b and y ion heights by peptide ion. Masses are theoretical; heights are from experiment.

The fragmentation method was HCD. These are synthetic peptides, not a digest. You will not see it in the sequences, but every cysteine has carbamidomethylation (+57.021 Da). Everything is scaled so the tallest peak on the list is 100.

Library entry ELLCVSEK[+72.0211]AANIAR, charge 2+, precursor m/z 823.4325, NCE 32
175.119  36% [y1]
243.134  63% [b2]
246.156  19% [y2]
356.218  18% [b3]
359.240  4% [y3]
408.240  7% [y7(2+)]
473.283  16% [y4]
544.320  23% [y5]
615.357  40% [y6]
645.827  3% [y11(2+)]
815.473  35% [y7]
944.516  17% [y8]
1031.508  2% [b8]
1031.548  100% [y9]
1130.616  50% [y10]
1173.582  1% [b10]
1471.746  1% [b13]

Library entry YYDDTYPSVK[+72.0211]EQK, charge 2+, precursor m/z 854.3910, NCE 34
147.113  4% [y1]
275.171  5% [y2]
327.134  13% [b2]
404.214  8% [y3]
442.161  7% [b3]
444.245  1% [y7(2+)]
557.188  5% [b4]
604.330  28% [y4]
658.235  5% [b5]
703.398  7% [y5]
790.430  10% [y6]
887.483  100% [y7]
1050.547  19% [y8]
1151.594  8% [y9]
1266.621  5% [y10]
1381.648  13% [y11]
1544.712  1% [y12]

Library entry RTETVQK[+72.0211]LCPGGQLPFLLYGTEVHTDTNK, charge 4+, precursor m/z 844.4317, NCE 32
147.113  6% [y1]
244.627  1% [b4(2+)]
261.156  6% [y2]
362.203  11% [y3]
387.199  5% [b3]
407.706  2% [y7(2+)]
458.248  100% [b7(2+)]
472.228  1% [y8(2+)]
477.230  7% [y4]
488.246  7% [b4]
514.790  16% [b8(2+)]
522.751  2% [y9(2+)]
551.262  6% [y10(2+)]
578.278  15% [y5]
578.961  3% [y15(3+)]
587.315  19% [b5]
594.806  1% [b9(2+)]
616.656  1% [y16(3+)]
632.794  4% [y11(2+)]
643.332  2% [b10(2+)]
671.843  2% [b11(2+)]
689.336  5% [y12(2+)]
697.357  16% [y19(3+)]
700.354  1% [b12(2+)]
715.373  78% [b6]
729.708  22% [y20(3+)]
745.878  6% [y13(2+)]
764.383  2% [b13(2+)]
783.051  1% [y21(3+)]
814.405  8% [y7]
819.412  1% [y14(2+)]
854.440  7% [b22(3+)]
867.938  30% [y15(2+)]
887.451  22% [y23(3+)]
887.463  22% [b23(3+)]
915.489  64% [b7]
924.481  17% [y16(2+)]
942.985  1% [b16(2+)]
943.448  11% [y8]
988.510  2% [y17(2+)]
1017.021  3% [y18(2+)]
1028.573  58% [b8]
1044.496  4% [y9]
1045.531  10% [y19(2+)]
1073.539  3% [y28(3+)]
1094.058  62% [y20(2+)]
1101.517  37% [y10]
1166.112  1% [b20(2+)]
1264.580  28% [y11]
1285.657  1% [b10]
1342.678  1% [b11]
1377.664  15% [y12]
1399.700  1% [b12]
1490.749  10% [y13]
1637.817  2% [y14]
1734.870  36% [y15]
1847.954  2% [y16]
1884.964  1% [b16]

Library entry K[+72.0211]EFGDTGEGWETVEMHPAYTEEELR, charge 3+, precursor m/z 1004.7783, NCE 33
175.119  8% [y1]
288.203  10% [y2]
330.166  34% [b2]
417.246  3% [y3]
477.234  18% [b3]
546.288  6% [y4]
622.799  5% [y10(2+)]
776.378  6% [y6]
802.375  2% [y13(2+)]
852.898  5% [y14(2+)]
917.420  7% [y15(2+)]
939.442  9% [y7]
1010.459  12% [y16(2+)]
1010.479  12% [y8]
1038.970  9% [y17(2+)]
1107.532  100% [y9]
1132.002  7% [y19(2+)]
1182.526  11% [y20(2+)]
1240.040  5% [y21(2+)]
1244.591  27% [y10]
1268.550  8% [y22(2+)]
1342.084  16% [y23(2+)]
1375.631  16% [y11]
1504.674  19% [y12]
1603.742  6% [y13]
1704.790  5% [y14]
1833.832  3% [y15]

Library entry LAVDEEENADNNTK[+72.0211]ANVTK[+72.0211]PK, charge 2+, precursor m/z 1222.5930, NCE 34
147.113  9% [y1]
185.128  27% [b2]
244.166  100% [y2]
399.224  15% [b4]
444.282  42% [y3]
528.266  9% [b5]
545.329  46% [y4]
644.398  16% [y5]
758.441  38% [y6]
829.478  51% [y7]
1029.594  16% [y8]
1130.642  17% [y9]
1244.684  17% [y10]
1358.727  19% [y11]
1473.754  24% [y12]
1544.792  16% [y13]
1658.834  9% [y14]

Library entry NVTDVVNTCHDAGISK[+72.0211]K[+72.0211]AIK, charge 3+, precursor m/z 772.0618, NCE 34
147.113  68% [y1]
214.119  100% [b2]
260.197  49% [y2]
315.166  20% [b3]
331.234  45% [y3]
430.193  18% [b4]
529.262  24% [b5]
531.350  36% [y4]
656.367  30% [y11(2+)]
818.498  69% [y6]
931.582  10% [y7]
988.604  39% [y8]
1059.641  53% [y9]
1174.668  59% [y10]
1311.727  54% [y11]

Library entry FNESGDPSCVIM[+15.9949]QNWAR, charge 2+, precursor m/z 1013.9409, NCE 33
175.119  73% [y1]
246.156  29% [y2]
262.119  100% [b2]
391.161  49% [b3]
432.235  35% [y3]
546.278  36% [y4]
650.242  23% [b6]
674.337  48% [y5]
821.372  75% [y6]
934.456  79% [y7]
1033.525  37% [y8]
1549.689  14% [y13]

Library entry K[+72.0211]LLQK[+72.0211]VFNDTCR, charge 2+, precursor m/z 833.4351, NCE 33
175.119  28% [y1]
314.207  100% [b2]
427.292  86% [b3]
555.350  19% [b4]
755.466  17% [b5]
854.535  5% [b6]

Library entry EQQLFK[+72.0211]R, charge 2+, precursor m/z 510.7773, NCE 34
175.119  32% [y1]
258.108  10% [b2]
318.197  1% [y4(2+)]
375.235  41% [y2]
386.167  3% [b3]
423.721  3% [b6(2+)]
446.256  1% [y6(2+)]
499.251  1% [b4]
522.303  100% [y3]
635.388  68% [y4]
763.446  67% [y5]
891.505  1% [y6]

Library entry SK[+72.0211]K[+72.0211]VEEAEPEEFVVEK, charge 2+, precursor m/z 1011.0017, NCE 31
147.113  7% [y1]
276.155  11% [y2]
288.155  37% [b2]
375.224  14% [y3]
474.292  10% [y4]
488.271  100% [b3]
587.340  19% [b4]
621.361  11% [y5]
653.314  1% [y11(2+)]
700.825  1% [b11(2+)]
716.383  7% [b5]
750.403  5% [y6]
767.370  1% [y13(2+)]
774.359  1% [b12(2+)]
845.425  5% [b6]
867.428  1% [y14(2+)]
879.446  2% [y7]
916.462  4% [b7]
967.486  1% [y15(2+)]
976.499  48% [y8]
1045.505  7% [b8]
1105.541  16% [y9]
1176.578  25% [y10]
1271.600  1% [b10]
1305.621  15% [y11]
1400.643  1% [b11]
1434.663  30% [y12]
1533.732  21% [y13]
1547.711  1% [b12]
1646.780  1% [b13]
1733.848  7% [y14]